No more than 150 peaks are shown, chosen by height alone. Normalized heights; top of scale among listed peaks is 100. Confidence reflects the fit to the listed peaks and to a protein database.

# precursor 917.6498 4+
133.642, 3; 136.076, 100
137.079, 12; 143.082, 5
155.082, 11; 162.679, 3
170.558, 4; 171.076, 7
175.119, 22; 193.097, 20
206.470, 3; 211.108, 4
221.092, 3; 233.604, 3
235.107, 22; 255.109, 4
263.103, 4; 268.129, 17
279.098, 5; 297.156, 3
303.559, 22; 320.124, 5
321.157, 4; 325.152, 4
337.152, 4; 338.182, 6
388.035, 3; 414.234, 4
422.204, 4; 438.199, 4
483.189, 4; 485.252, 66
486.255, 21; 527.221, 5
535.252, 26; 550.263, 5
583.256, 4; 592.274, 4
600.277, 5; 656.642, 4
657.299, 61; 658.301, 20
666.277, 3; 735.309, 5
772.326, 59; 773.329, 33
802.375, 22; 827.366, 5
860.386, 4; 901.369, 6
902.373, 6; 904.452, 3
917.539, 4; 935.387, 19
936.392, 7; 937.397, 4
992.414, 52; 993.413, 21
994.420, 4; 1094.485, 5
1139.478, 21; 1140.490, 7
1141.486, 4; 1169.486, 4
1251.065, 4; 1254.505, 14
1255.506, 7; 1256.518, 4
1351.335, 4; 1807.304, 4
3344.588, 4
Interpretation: GSQGSQGPAGPP[Oxidation]GP[Oxidation]P[Oxidation]GP[Oxidation]PGPPGPSGGGYDFGYDGDFYR 5% / GSQGSQGPAGP[Oxidation]PGP[Oxidation]P[Oxidation]GPP[Oxidation]GPPGPSGGGYDFGYDGDFYR 5% / GSQGSQGPAGP[Oxidation]PGP[Oxidation]P[Oxidation]GPPGPP[Oxidation]GPSGGGYDFGYDGDFYR 5% / GSQGSQGPAGP[Oxidation]PGPP[Oxidation]GP[Oxidation]P[Oxidation]GPPGPSGGGYDFGYDGDFYR 5% / something else 80%
Too few site-determining ions to place the modification firmly.
Observed mass: 3666.570 Da
Labelled peaks (first sequence):
136.076  immonium Y
137.079  immonium Y isotope
143.082  int P[Oxidation]G-CO
155.082  int GP
171.076  int P[Oxidation]G
175.119  y1
193.097  int GY-CO
211.108  int PP[Oxidation]
221.092  int GY
235.107  int DF-CO
255.109  b3-H2O
263.103  int DF
268.129  int GPP[Oxidation]
279.098  int YD
320.124  int DFG
321.157  y2-NH3
325.152  int GPP[Oxidation]G
338.182  y2
438.199  int P[Oxidation]GP[Oxidation]PG
483.189  int GYDF
485.252  y3
486.255  y3 isotope
527.221  b6-H2O
535.252  int P[Oxidation]GP[Oxidation]PGP
583.256  y4-NH3
600.277  y4
657.299  y5
658.301  y5 isotope
772.326  y6
773.329  y6 isotope
827.366  b10
935.387  y7
936.392  y7 isotope
937.397  y7 2nd isotope
992.414  y8
993.413  y8 isotope
994.420  y8 2nd isotope
1094.485  b13
1139.478  y9
1140.490  y9 isotope
1141.486  y9 2nd isotope
1254.505  y10
1255.506  y10 isotope
1256.518  y10 2nd isotope

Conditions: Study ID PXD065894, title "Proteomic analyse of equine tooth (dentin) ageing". The analysed material came from Equus caballus. Conditions of this sample: material: dentin. Enzyme: trypsin. The experiment used Q Exactive HF as its mass spectrometer.